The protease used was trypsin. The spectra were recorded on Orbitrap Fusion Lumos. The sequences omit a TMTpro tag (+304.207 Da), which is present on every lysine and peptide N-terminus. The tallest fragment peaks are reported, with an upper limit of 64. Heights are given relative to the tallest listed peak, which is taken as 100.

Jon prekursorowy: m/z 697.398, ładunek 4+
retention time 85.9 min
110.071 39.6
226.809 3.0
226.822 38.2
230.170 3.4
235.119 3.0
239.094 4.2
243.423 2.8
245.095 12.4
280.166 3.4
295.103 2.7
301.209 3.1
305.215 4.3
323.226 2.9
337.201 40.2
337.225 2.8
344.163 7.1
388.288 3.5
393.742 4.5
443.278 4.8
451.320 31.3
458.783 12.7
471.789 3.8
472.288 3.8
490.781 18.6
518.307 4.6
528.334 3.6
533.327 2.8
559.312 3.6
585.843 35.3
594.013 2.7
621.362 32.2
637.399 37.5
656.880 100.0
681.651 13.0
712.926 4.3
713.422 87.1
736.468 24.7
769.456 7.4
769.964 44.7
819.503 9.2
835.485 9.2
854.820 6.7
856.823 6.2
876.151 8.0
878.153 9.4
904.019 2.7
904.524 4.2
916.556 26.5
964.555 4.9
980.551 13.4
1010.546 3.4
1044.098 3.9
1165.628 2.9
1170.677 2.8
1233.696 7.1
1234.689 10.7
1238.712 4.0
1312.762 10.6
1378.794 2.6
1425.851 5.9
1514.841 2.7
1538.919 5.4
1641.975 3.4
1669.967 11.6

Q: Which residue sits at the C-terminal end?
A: Lysine, i.e. K.

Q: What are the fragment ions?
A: y1 +K (451.320), y2 +W (637.399), y3 +V (736.468), y5 +PM(ox) (980.551), y5 2+ (490.781), y6 2+ +H (559.312), b3 2+ +RPD (337.201), b4 2+ +I (393.742), b5 2+ +V (443.278), b6 2+ +G (471.789), b7 2+ +L (528.334), b8 +D (1170.677), b8 2+ (585.843), b9 2+ +A (621.362), b10 +A (1312.762), b10 2+ (656.880), b11 +I (1425.851), b11 2+ (713.422), b12 +L (1538.919), b12 2+ (769.964), b13 +M (1669.967), b13 2+ (835.485), b14 2+ +H (904.019), y4-CH4SO (819.503), y5-CH4SO (916.556), y5-CH4SO 2+ (458.783), b4-NH3 (769.456), a13 (1641.975), internal HP (235.119), internal PM(ox) (245.095), internal PM(ox)V (344.163), immonium H (110.071), cleaved tag (305.215), b6 2+ isotope (472.288), b14 2+ isotope (904.524)

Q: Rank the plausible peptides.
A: RPDIVGLDAAILMHPM(ox)VWK
ID confidence: high, 99%

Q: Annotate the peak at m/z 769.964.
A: The ion b12 2+ gives the peak at m/z 769.964; it corresponds to the first 12 residues (RPDIVGLDAAIL), charge 2+.

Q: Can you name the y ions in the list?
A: y1, y2, y3, y5 and y6.

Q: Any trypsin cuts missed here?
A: Count: 0.